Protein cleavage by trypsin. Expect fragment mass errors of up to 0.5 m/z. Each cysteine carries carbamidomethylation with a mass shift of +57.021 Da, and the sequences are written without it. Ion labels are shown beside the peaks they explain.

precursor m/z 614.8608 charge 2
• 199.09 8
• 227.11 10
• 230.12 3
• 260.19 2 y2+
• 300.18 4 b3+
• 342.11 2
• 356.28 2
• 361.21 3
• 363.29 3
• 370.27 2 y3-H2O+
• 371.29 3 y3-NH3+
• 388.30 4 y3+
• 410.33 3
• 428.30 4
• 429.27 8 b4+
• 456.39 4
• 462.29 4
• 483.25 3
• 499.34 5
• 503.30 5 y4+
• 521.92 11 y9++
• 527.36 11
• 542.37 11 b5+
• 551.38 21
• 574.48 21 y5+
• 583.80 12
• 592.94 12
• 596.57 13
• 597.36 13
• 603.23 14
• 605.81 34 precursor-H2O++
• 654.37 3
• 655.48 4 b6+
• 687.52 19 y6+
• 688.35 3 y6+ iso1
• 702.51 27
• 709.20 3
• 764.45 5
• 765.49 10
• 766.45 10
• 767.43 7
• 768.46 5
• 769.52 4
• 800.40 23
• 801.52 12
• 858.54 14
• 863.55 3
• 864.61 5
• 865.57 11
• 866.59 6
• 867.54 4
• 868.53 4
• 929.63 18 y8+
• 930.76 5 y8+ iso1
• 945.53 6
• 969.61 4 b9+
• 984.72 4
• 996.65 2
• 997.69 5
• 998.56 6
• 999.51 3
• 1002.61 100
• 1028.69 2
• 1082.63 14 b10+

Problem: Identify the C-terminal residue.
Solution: That is lysine (K).

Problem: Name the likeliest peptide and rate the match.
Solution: DAIELIADKIK
Certainty: confident